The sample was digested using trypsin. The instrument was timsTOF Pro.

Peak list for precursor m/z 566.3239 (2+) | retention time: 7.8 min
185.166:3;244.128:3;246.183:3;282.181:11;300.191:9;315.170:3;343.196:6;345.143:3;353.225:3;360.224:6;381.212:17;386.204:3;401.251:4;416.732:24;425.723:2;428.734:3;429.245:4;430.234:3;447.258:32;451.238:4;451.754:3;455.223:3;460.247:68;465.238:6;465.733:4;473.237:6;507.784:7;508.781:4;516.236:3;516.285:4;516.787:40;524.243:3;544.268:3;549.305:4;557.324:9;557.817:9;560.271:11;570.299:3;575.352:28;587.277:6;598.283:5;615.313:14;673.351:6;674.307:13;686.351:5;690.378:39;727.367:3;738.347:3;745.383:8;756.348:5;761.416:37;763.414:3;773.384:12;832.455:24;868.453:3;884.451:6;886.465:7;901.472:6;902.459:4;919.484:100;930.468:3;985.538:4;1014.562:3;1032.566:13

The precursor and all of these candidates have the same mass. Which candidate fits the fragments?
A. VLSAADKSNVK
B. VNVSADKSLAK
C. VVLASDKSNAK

Selected: A, VLSAADKSNVK. How many b and y ions match? 17 for A, 3 for B and 3 for C.

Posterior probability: 0.99
Peaks accounted for: 919.484 is y9 | 460.247 is y9 2+ | 516.787 is y10 2+ | 690.378 is y6 | 761.416 is y7 | 447.258 is y4 | 575.352 is y5 | 832.455 is y8 | 416.732 is y8 2+ | 381.212 is y7 2+ | 1032.566 is y10 | 282.181 is b3-H2O | 557.324 is precursor-H2O 2+ | 300.191 is b3 | 557.817 is precursor-NH3 2+ | 886.465 is b9 | 507.784 is y10-H2O 2+ | 360.224 is y3 | 901.472 is y9-H2O | 673.351 is y6-NH3 | 343.196 is b7 2+ | 429.245 is y4-H2O | 902.459 is y9-NH3 | 985.538 is b10 | 451.238 is y9-H2O 2+ | 244.128 is internal DK | 430.234 is y4-NH3 | 345.143 is internal SAAD | 868.453 is b9-H2O | 386.204 is internal AADK | 246.183 is y2 | 1014.562 is y10-H2O | 185.166 is a2